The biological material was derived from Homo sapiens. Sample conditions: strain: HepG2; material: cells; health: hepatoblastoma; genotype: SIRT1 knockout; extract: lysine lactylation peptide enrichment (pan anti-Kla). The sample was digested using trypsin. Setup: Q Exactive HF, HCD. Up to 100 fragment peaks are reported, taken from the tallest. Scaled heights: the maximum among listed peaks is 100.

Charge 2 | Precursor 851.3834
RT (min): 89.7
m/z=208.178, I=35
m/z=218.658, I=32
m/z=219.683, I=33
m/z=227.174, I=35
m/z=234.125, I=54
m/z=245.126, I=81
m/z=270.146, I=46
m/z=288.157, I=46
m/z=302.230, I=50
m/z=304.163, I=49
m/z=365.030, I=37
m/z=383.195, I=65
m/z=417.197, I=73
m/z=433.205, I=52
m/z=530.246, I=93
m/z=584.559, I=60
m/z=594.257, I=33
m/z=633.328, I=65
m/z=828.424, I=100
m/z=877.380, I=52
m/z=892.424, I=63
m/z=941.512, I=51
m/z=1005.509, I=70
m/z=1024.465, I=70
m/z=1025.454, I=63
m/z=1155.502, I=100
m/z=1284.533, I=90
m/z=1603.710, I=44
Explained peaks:
- y2+, 304.163
- y3+, 433.205
- y5+, 633.328
- y7+, 877.380
- y8+, 1024.465
- y9+, 1155.502
- y10+, 1284.533
ID: MASKEMFEDTVEER - 90%
PTMs: none
Elemental formula: C70H112N18O27S2
Calculated mass: 1700.7386 Da
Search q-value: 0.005
Protein match: Histone-binding protein RBBP7 (RBBP7, Q16576)
Taxon: Homo sapiens
Residues the ladder does not order: M1-K4, E8-D9, T10-V11, E13-R14